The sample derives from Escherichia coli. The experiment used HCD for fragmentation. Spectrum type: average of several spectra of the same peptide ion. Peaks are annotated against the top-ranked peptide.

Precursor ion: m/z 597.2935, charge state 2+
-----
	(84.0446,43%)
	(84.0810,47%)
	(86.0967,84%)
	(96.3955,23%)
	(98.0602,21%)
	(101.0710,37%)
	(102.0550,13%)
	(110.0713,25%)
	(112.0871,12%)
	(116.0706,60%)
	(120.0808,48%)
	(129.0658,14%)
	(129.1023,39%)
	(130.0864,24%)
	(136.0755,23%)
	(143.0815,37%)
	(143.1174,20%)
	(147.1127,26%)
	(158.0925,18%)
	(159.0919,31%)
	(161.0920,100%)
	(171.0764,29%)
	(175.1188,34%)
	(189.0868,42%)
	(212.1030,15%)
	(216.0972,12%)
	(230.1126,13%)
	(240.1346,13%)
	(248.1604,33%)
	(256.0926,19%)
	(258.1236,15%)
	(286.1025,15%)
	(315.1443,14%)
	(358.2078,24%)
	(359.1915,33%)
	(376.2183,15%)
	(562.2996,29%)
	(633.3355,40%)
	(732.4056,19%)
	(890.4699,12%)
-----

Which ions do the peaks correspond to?
161.0920  a2
84.0810  imm(K-NH3)
84.0446  imm(Q-NH3)
189.0868  b2
633.3355  y5
129.1023  y1-H2O
101.0710  imm(Q)
359.1915  y3-NH3
248.1604  y2
159.0919  imm(W)
562.2996  y4
171.0764  b2-H2O
147.1127  y1
358.2078  y3-H2O
130.0864  y1-NH3
732.4056  y6
258.1236  int AW
286.1025  b3-H2O
376.2183  y3
212.1030  int QT-H2O
315.1443  int WQ
230.1126  int QT
890.4699  y8

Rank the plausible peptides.
1. TSDGTVAWQTK 99%

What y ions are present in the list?
y1, y2, y3, y4, y5, y6 and y8.